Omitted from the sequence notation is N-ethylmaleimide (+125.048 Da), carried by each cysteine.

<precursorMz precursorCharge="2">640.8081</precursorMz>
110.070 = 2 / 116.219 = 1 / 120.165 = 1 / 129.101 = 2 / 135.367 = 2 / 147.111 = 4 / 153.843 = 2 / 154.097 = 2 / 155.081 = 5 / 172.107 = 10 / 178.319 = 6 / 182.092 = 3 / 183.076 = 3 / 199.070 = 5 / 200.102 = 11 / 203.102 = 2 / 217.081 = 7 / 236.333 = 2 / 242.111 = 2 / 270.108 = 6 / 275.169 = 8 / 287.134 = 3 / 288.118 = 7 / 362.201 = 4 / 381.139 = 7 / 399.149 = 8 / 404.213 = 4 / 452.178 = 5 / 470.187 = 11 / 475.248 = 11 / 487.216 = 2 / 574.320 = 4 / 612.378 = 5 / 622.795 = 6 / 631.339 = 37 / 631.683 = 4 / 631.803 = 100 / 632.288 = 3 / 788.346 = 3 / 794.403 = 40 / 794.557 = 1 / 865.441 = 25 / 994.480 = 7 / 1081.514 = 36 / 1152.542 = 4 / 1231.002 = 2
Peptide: QASEAYGVAEGAK
Chance of being right: 0.99
Alternatives: n/a
Mods: none
Elemental formula: C54H85N15O21
Error: -2.2 ppm
Bonds covered: 11 of 12
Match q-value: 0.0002
Order not shown by the fragments: G11-A12
Fragment assignments:
m/z 129.101: y1-18
m/z 147.111: y1
m/z 172.107: a2
m/z 182.092: b2-18
m/z 183.076: b2-17
m/z 199.070: int. SE-18
m/z 200.102: b2
m/z 217.081: int. SE
m/z 270.108: b3-17
m/z 275.169: y3
m/z 287.134: b3
m/z 288.118: int. ASE
m/z 399.149: b4-17
m/z 404.213: y4
m/z 470.187: b5-17
m/z 475.248: y5
m/z 487.216: b5
m/z 574.320: y6
m/z 631.339: y7
m/z 631.803: precursor-18^2+
m/z 632.288: precursor-17^2+
m/z 788.346: b8-18
m/z 794.403: y8
m/z 865.441: y9
m/z 994.480: y10
m/z 1081.514: y11
m/z 1152.542: y12

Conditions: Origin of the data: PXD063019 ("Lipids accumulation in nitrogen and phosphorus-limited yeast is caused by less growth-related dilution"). The study covers Yarrowia lipolytica and Rhodotorula toruloides. Sample conditions: strain: IFO0880; material: cells; method: label-free data-dependent acquisition, Orbitrap Fusion Lumos. The proteins were cleaved with trypsin. Precursor fragmentation: HCD.